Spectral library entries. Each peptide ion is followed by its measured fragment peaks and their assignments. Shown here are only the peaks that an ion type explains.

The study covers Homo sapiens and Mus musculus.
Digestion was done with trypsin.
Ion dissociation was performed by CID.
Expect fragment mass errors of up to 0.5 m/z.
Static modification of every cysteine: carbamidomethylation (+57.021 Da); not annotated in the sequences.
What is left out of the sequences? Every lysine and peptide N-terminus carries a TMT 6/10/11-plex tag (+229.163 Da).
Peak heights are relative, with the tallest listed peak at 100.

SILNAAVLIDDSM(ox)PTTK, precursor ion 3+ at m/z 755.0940
(376.35,23) = y1; (477.13,34) = y2; (506.63,29) = b8(2+); (562.79,24) = b9(2+)
(675.51,100) = y4; (721.38,16) = b12(2+); (785.97,42) = b13-H2O(2+); (799.46,11) = b6
(822.61,12) = y5; (898.54,33) = b7; (935.68,11) = b16-H2O(2+); (1011.59,14) = b8
(1124.74,25) = b9
Match probability: 0.99

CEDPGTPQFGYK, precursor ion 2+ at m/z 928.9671
(376.21,5) = y1; (491.27,4) = a2; (519.23,7) = b2; (596.33,8) = y3
(634.18,100) = b3; (743.48,5) = y4; (889.37,10) = b6; (920.07,18) = p-H2O(2+)
(968.30,17) = b7-H2O or y6; (1223.45,100) = y9; (1224.45,49) = y9 isotope
Match probability: 0.99